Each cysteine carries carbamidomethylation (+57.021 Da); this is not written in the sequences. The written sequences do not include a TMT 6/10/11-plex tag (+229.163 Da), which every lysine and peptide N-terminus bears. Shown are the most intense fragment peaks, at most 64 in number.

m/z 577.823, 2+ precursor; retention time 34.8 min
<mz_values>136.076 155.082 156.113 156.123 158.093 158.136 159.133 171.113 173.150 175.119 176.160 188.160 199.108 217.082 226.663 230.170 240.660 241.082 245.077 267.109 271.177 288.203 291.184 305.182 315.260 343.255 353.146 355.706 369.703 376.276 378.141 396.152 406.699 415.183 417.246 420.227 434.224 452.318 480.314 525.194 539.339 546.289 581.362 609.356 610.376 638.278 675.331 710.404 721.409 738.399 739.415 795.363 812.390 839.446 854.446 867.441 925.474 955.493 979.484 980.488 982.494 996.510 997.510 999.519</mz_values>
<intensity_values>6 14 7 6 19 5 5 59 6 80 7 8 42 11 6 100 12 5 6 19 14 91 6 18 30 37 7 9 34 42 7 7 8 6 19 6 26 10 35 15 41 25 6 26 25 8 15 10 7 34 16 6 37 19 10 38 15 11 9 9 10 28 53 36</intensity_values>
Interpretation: LHEEELR
Confidence: fair, 65%
Also possible: IHEEEIR (speculative, 30%)
Observed mass: 1153.631 Da
Labelled peaks under the best match:
ion	m/z
y1-NH3	158.09
y1	175.12
whole tag	230.17
internal HE	267.11
y2-NH3	271.18
y2	288.20
a1	315.26
b1	343.26
b4++	369.70
internal HEE-H2O	378.14
internal HEE	396.15
y6++	406.70
y3	417.25
b5++	434.22
a2	452.32
b2	480.31
internal HEEE	525.19
y4	546.29
a3	581.36
b3	609.36
y5	675.33
a4	710.40
b4	738.40
y6-NH3	795.36
y6	812.39
a5	839.45
b5	867.44

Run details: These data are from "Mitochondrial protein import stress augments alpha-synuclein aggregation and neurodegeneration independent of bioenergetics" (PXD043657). organism=Mus musculus. Recorded for this sample: material: spinal cord, Triton X-100 insoluble fraction; extract: 0.5% Triton X-100 insoluble fraction. Proteolysis: trypsin. Measured on Orbitrap Fusion Lumos.